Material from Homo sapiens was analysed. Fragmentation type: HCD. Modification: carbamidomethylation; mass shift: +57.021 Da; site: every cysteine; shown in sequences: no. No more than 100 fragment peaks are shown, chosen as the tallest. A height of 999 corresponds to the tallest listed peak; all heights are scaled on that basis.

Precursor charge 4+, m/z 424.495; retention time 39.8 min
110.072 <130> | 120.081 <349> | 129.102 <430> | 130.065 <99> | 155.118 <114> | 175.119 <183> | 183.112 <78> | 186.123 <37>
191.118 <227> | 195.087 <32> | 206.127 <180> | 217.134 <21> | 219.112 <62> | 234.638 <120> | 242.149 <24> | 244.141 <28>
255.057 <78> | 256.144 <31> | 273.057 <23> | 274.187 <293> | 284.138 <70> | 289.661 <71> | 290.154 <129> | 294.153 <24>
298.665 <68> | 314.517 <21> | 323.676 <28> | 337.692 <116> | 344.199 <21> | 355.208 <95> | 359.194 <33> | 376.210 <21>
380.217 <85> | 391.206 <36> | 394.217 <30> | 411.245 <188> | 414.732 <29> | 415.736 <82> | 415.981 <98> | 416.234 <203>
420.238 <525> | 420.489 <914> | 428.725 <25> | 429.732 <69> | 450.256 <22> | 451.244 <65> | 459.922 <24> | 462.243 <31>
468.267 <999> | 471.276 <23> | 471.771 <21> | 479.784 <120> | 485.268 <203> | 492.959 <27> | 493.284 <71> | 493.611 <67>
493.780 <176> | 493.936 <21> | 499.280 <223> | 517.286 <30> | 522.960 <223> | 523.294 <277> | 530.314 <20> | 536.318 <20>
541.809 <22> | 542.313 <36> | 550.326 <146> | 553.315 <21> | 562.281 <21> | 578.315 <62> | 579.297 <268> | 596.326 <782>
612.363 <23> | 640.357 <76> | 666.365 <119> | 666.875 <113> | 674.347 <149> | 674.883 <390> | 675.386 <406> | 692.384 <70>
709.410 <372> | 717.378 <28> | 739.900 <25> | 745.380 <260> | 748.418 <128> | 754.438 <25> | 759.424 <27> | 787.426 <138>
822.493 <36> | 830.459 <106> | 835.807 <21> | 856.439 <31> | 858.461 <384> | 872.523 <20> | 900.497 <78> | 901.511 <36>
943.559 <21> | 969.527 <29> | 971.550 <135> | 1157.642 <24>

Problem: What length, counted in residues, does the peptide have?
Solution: Number of residues: 14.

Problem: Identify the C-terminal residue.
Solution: It is arginine (R).

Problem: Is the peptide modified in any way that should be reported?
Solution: No reportable modification.

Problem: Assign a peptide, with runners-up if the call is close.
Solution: KAFSRPWLLQGHVR
Posterior probability: 0.99

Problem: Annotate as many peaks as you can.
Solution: 175.12 is y1, 274.19 is y2, 411.25 is y3, 206.13 is y3^2+, 468.27 is y4, 234.64 is y4^2+, 596.33 is y5, 298.67 is y5^2+, 709.41 is y6, 355.21 is y6^2+, 822.49 is y7, 553.32 is y9^2+, 674.88 is y11^2+, 450.26 is y11^3+, 748.42 is y12^2+, 499.28 is y12^3+, 522.96 is y13^3+, 344.20 is b6^2+, 493.78 is b8^2+, 550.33 is b9^2+, 394.22 is y3-17, 451.24 is y4-17, 579.30 is y5-17, 290.15 is y5-17^2+, 692.38 is y6-17, 666.37 is y11-17^2+, 739.90 is y12-17^2+, 183.11 is b2-17, 856.44 is b7-17, 428.73 is b7-17^2+, 969.53 is b8-17, 485.27 is b8-17^2+, 541.81 is b9-17^2+, 420.24 is p-17^4+, 191.12 is int AF-28, 195.09 is int GH, 219.11 is int AF, 242.15 is int LQ, 244.14 is int SR, 256.14 is int PW-28, 284.14 is int PW, 294.15 is int GHV, 391.21 is int FSR, 462.24 is int AFSR, 110.07 is imm H, 120.08 is imm F, 420.49 is p-17^4+ 13C, 523.29 is y13^3+ 13C, 675.39 is y11^2+ 13C

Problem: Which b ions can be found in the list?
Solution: b6, b8 and b9.